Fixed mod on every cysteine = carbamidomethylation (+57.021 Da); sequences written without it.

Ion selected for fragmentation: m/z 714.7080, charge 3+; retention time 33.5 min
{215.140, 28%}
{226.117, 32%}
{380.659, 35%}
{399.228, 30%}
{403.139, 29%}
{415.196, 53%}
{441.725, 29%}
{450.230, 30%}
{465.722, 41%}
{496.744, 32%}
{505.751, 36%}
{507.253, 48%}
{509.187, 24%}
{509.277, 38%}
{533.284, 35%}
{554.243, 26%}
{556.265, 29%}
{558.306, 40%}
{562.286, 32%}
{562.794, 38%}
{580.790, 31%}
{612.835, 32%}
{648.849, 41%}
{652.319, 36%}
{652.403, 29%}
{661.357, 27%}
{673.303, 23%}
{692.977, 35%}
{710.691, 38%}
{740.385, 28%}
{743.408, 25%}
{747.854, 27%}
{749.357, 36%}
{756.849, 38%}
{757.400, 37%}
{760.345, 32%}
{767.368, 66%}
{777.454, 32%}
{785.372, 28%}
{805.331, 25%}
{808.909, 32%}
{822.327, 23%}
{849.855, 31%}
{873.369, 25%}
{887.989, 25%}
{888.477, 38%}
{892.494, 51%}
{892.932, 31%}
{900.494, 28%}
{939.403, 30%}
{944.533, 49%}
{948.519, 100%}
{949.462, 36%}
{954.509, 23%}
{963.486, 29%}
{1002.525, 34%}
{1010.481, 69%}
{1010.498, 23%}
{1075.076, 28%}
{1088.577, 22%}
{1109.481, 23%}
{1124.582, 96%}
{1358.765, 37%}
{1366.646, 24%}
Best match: ELRQEEPQLAGNLEGFLAK [90%]
Modifications: none
Calculated monoisotopic mass: 2141.1117 Da
Bond coverage: 7 of 18
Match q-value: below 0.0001
From protein: Ras-related protein Rab-44 (Rab44, Q8CB87)
Location: 174-192
Taxon: Mus musculus
Neutral mass: 2141.102 Da
Fragment ions: 215.140 a(2), 399.228 b(3), 441.725 b(7)++, 496.744 b(8)-H2O++, 505.751 b(8)++, 509.277 b(4)-H2O, 558.306 y(11)-NH3++, 562.286 b(9)++, 767.368 b(6)-H2O, 777.454 y(7), 785.372 b(6), 948.519 y(9), 1002.525 y(10)-NH3, 1010.498 b(8)

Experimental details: Organism: Mus musculus. The study asks how macrophage metabolism and proteome are reprogrammed in two mouse models of beta-globin disorders: Berkeley sickle cell mice (Berk-ss) and beta-thalassemia mice (Hbbth3/+). Both are compared with background C57BL6/J mice. Spleen macrophages, liver macrophages and peripheral blood mononuclear cells were profiled by metabolomics and proteomics. Conditions of this sample: material: spleen macrophages; health: beta-thalassemia; genotype: Hbbth3/+ (heterozygous beta1/beta2 globin deletion). Cleavage enzyme: trypsin. Note that the instrument was timsTOF Pro 2.